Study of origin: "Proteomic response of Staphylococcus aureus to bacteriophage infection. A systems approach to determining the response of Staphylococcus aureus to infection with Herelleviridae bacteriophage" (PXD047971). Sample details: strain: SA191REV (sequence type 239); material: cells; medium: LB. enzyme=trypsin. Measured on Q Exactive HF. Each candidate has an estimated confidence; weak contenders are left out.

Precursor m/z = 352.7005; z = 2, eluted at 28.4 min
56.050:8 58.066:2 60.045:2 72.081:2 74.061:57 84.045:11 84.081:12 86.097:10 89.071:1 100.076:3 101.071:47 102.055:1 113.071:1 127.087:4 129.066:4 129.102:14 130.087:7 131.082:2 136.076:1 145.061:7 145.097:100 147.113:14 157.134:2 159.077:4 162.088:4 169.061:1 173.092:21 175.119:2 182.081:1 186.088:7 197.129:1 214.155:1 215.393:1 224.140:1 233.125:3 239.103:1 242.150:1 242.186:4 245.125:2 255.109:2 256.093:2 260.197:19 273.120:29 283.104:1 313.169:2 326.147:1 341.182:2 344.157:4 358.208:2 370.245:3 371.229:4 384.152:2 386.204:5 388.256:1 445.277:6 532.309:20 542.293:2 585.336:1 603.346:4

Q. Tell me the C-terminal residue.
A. K, lysine.

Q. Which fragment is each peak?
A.
147.113  y(1)
260.197  y(2)
388.256  y(3)
445.277  y(4)
532.309  y(5)
603.346  y(6)
173.092  b(2)
129.102  y(1)-H2O
130.087  y(1)-NH3
242.186  y(2)-H2O
370.245  y(3)-H2O
371.229  y(3)-NH3
585.336  y(6)-H2O
74.061  a(1)
145.097  a(2)
131.082  internal-AS-CO
145.061  internal-SG
159.077  internal-AS
186.088  internal-GQ
214.155  internal-QL-CO
242.150  internal-QL
255.109  internal-SGQ-H2O
273.120  internal-SGQ
344.157  internal-ASGQ
386.204  internal-SGQL
60.045  imm. S
84.045  imm. Q-NH3
84.081  imm. K-NH3
86.097  imm. L/I
101.071  imm. Q

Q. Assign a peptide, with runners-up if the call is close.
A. TASGQLK
Probability: 99%

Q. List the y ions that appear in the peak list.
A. y1, y2, y3, y4, y5 and y6.

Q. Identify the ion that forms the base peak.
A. m/z 145.097, ion a(2), the first 2 residues (TA), charge 1+, minus CO.